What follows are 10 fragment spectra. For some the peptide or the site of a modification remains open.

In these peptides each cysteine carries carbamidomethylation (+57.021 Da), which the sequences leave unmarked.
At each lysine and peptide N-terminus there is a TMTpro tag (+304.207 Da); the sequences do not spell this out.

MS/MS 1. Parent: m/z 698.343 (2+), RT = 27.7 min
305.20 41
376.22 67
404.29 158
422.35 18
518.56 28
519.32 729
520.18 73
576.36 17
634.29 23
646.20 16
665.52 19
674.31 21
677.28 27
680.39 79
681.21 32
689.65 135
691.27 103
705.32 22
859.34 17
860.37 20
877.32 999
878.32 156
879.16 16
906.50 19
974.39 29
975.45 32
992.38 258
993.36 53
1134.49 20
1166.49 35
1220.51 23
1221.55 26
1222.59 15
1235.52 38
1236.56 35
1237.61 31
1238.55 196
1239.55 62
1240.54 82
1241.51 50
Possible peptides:
#1 VN(deam)GEGGSGGNSR, probability 99%
Calculated monoisotopic mass: 1394.6711 Da
Backbone bonds with an ion: 9 of 11
Precursor neutral mass: 1394.671 Da
Assigned peaks:
376.22	y3
634.29	y7
691.27	y8
877.32	y10
992.38	y11
404.29	b1
519.32	b2
576.36	b3
705.32	b4
906.50	b7
1134.49	b10
1221.55	b11
674.31	y8-NH3
859.34	y10-H2O
860.37	y10-NH3
974.39	y11-H2O
975.45	y11-NH3
677.28	a4
689.65	p-H2O(2+)
520.18	b2 isotope
878.32	y10 isotope
993.36	y11 isotope
1222.59	b11 isotope

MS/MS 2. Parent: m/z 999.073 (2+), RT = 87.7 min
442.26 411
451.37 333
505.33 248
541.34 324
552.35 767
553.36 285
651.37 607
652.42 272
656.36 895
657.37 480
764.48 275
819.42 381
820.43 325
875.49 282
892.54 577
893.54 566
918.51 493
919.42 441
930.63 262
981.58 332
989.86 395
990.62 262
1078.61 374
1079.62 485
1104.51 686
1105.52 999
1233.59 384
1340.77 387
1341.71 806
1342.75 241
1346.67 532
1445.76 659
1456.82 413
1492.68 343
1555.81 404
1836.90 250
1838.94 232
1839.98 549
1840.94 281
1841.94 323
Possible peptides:
#1 HVDYVADQ(deam)IVTK, probability 50%
#2 HVDYVADQIVTK via the M+1 peak, probability 40%
The 1 Da shift has two readings: isotope or deamidation.
Precursor neutral mass: 1996.131 Da
Assigned peaks (best match):
451.37	y1
552.35	y2
651.37	y3
764.48	y4
1079.62	y7
1341.71	y9
1456.82	y10
1555.81	y11
442.26	b1
541.34	b2
656.36	b3
819.42	b4
918.51	b5
1104.51	b7
1233.59	b8
1346.67	b9
1445.76	b10
875.49	y5-H2O
989.86	p-H2O(2+)
553.36	y2 isotope
652.42	y3 isotope
657.37	b3 isotope
1342.75	y9 isotope

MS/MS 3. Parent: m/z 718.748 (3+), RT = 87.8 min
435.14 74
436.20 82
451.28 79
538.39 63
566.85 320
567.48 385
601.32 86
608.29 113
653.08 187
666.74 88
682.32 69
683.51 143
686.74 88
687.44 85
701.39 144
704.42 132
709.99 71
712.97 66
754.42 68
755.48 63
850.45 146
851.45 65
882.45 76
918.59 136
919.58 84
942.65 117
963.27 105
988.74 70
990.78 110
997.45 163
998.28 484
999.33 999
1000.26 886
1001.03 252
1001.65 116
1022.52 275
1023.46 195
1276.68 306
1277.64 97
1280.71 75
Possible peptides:
#1 SSELEGDTITLKPR, probability 99%
Calculated monoisotopic mass: 2153.2189 Da
Backbone bonds with an ion: 7 of 13
Precursor neutral mass: 2153.222 Da
Assigned peaks:
704.42	y3
918.59	y5
566.85	y7(2+)
653.08	y9(2+)
882.45	y13(2+)
608.29	b3
850.45	b5
1022.52	b7
990.78	b13(2+)
687.44	y3-NH3
451.28	a2
712.97	p-H2O(3+)
851.45	b5 isotope
919.58	y5 isotope
1023.46	b7 isotope

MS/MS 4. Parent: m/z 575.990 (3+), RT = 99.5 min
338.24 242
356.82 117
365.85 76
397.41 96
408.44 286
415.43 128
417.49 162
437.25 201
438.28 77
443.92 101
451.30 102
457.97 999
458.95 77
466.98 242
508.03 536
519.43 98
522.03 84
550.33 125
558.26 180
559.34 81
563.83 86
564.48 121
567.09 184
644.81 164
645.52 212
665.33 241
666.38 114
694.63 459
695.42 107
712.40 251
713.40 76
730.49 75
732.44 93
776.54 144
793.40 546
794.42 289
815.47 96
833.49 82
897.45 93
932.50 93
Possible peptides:
#1 IGQETVQDIVYR via the M+1 peak, probability 99%
Calculated monoisotopic mass: 1723.9429 Da
Backbone bonds with an ion: 7 of 11
Precursor neutral mass: 1724.948 Da (M+1 peak)
Assigned peaks:
338.24	y2
437.25	y3
550.33	y4
665.33	y5
793.40	y6
397.41	y6(2+)
732.44	b4
833.49	b5
932.50	b6
466.98	b6(2+)
644.81	b9(2+)
694.63	b10(2+)
815.47	b5-H2O
457.97	b6-H2O(2+)
522.03	b7-H2O(2+)
438.28	y3 isotope
666.38	y5 isotope
794.42	y6 isotope

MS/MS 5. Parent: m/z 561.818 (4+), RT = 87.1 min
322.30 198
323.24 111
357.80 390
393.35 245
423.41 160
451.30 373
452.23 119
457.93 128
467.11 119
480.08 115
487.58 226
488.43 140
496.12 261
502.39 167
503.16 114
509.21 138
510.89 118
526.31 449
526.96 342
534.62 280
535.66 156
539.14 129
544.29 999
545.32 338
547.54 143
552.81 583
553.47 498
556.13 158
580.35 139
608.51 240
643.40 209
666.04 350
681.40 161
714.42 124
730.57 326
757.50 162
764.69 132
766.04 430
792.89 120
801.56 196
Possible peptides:
#1 PAAVAAENEEIGSHIK, probability 99%
Calculated monoisotopic mass: 2243.2407 Da
Backbone bonds with an ion: 7 of 15
Precursor neutral mass: 2243.243 Da
Assigned peaks:
451.30	y1
423.41	y5(2+)
666.04	y9(2+)
730.57	y10(2+)
766.04	y11(2+)
801.56	y12(2+)
544.29	b3
643.40	b4
714.42	b5
526.31	b3-H2O
452.23	y1 isotope
545.32	b3 isotope

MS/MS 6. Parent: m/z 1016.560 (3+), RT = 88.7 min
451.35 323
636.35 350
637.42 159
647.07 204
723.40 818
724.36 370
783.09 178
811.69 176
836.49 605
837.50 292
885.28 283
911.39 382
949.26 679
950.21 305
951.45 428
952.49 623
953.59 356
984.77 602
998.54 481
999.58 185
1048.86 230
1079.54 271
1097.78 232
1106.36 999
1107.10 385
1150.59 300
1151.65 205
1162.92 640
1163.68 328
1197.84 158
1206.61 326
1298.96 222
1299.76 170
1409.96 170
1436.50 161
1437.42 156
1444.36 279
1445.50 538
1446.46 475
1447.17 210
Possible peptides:
#1 SEKPLENGTGFQAQDISGQK via the M+1 peak, probability 90%
#2 SEKPLEN(deam)GTGFQAQDISGQK, probability 10%
The 1 Da shift has two readings: isotope or deamidation.
Calculated monoisotopic mass: 3045.6553 Da
Backbone bonds with an ion: 11 of 19
Precursor neutral mass: 3046.658 Da (M+1 peak)
Assigned peaks (best match):
451.35	y1
636.35	y3
723.40	y4
836.49	y5
951.45	y6
1079.54	y7
1150.59	y8
647.07	b6(2+)
783.09	b9(2+)
811.69	b10(2+)
885.28	b11(2+)
949.26	b12(2+)
984.77	b13(2+)
1048.86	b14(2+)
1106.36	b15(2+)
1162.92	b16(2+)
1206.61	b17(2+)
1298.96	b19(2+)
637.42	y3 isotope
724.36	y4 isotope
837.50	y5 isotope
1151.65	y8 isotope

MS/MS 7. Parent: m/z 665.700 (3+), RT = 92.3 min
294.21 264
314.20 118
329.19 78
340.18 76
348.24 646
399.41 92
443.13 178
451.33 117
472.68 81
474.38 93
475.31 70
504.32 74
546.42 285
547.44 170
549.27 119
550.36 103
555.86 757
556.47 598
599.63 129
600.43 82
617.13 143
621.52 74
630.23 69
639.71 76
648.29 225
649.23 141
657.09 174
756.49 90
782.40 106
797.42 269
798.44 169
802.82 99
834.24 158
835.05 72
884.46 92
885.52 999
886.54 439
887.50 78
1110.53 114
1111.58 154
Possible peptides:
#1 QLPLEPESPSGQVGPR, probability 99%
Calculated monoisotopic mass: 1994.0757 Da
Backbone bonds with an ion: 8 of 15
Precursor neutral mass: 1994.078 Da
Assigned peaks:
329.19	y3
797.42	y8
399.41	y8(2+)
884.46	y9
1110.53	y11
555.86	y11(2+)
782.40	y15(2+)
546.42	b2
756.49	b4
885.52	b5
1111.58	b7
648.29	b9(2+)
834.24	b13(2+)
443.13	y9(2+) or b5(2+)
798.44	y8 isotope
886.54	b5 isotope

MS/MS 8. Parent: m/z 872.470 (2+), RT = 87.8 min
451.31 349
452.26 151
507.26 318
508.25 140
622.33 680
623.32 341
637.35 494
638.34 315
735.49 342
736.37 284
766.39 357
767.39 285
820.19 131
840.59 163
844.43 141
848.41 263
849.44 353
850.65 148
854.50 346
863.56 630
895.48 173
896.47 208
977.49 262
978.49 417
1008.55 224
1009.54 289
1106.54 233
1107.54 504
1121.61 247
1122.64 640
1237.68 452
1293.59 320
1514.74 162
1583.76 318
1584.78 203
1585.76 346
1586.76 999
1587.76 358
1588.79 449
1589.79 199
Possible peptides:
#1 SDDILEEGEK via the M+1 peak, probability 99%
Calculated monoisotopic mass: 1741.9231 Da
Backbone bonds with an ion: 7 of 9
Precursor neutral mass: 1742.925 Da (M+1 peak)
Assigned peaks:
451.31	y1
637.35	y3
766.39	y4
895.48	y5
1008.55	y6
1121.61	y7
507.26	b2
622.33	b3
735.49	b4
848.41	b5
977.49	b6
1106.54	b7
508.25	b2 isotope
623.32	b3 isotope

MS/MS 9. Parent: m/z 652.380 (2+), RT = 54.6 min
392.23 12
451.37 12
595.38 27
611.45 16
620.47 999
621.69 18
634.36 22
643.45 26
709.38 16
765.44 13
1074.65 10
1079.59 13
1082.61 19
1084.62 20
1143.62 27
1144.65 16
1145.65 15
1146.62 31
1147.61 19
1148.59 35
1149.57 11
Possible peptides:
#1 SM(ox)GLGSK, probability 75%
Precursor neutral mass: 1302.745 Da
Assigned peaks:
595.38	y3
392.23	b1
709.38	b4
643.45	p-H2O(2+)

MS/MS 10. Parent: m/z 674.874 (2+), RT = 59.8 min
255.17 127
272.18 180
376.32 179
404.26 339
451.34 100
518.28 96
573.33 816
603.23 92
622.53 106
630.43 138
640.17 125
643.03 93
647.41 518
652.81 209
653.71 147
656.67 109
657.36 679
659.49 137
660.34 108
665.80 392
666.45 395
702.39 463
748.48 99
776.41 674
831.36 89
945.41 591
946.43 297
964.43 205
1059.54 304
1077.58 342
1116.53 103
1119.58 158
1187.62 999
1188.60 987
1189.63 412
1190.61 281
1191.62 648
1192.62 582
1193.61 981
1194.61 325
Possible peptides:
#1 VNEESTIPR, probability 99%
Calculated monoisotopic mass: 1347.7319 Da
Backbone bonds with an ion: 6 of 8
Precursor neutral mass: 1347.733 Da
Assigned peaks:
272.18	y2
573.33	y5
702.39	y6
831.36	y7
945.41	y8
404.26	b1
518.28	b2
647.41	b3
776.41	b4
964.43	b6
1077.58	b7
255.17	y2-NH3
630.43	b3-NH3
1059.54	b7-H2O
376.32	a1
665.80	p-H2O(2+)

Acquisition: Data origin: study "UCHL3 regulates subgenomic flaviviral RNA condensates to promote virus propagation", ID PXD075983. Biological source: Homo sapiens. Biotin-labelled proteins captured on streptavidin magnetic beads, eluted by boiling, digested, TMT labelled, peptides fractionated; LC-MS/MS on Q Exactive Orbitrap. Conditions of this sample: strain: HEK293; material: streptavidin pulldown of cell lysate; extract: biotinylated proteins (BASU proximity labelling, streptavidin enrichment); mixed conditions: ZIKV sfRNA-BoxB or control RNA motif, Zika virus or mock infection. Proteins were digested with trypsin. Fragment spectra were generated by CID and measured on Q Exactive HF. The fragment scans are low resolution (about ±0.5 m/z).